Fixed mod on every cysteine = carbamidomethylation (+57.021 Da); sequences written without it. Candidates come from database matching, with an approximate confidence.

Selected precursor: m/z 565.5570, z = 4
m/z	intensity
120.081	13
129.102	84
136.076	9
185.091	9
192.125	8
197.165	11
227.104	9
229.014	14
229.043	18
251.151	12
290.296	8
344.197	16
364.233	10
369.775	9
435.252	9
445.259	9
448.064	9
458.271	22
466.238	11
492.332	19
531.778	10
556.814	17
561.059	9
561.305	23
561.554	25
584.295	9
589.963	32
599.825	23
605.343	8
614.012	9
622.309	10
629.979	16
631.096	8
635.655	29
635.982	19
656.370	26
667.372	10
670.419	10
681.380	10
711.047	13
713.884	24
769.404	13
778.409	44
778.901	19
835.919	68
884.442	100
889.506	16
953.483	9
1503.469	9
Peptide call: KLIHPDEDISLEERRAQLP (prob. 0.99)
PTMs: none; Formula: C98H163N29O32; Calculated mass: 2258.2019 Da; Mass error: -1.3 ppm; Cleavages seen: 9 of 18; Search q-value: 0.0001; Protein's organism: Homo sapiens; Observed mass: 2258.199 Da; Residues whose order the peaks leave open: S10-E12, E13-P19
Assigned peaks: 435.252 is y7^2; 599.825 is y10^2 +SLE; 656.370 is y11^2 +I; 713.884 is y12^2 +D; 778.409 is y13^2 +E; 835.919 is y14^2 +D; 884.442 is y15^2 +P; 589.963 is y15^3; 635.655 is y16^3 +H; 711.047 is y18^3 +LI; 492.332 is b4; 769.404 is y13-H2O^2; 344.197 is b6-NH3^2; 466.238 is b8-NH3^2; 561.059 is precursor-H2O^4; 561.305 is precursor-NH3^4; 251.151 is internal IH; 364.233 is internal LIH; 561.554 is precursor-NH3^4 iso1

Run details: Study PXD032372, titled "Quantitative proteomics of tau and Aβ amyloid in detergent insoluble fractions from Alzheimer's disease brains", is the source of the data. The sample originates from Homo sapiens. Sample conditions: material: frontal cortex; clinical group: Alzheimer's disease. Protease for the digest: Lys-N. Measured on Orbitrap Eclipse (HCD).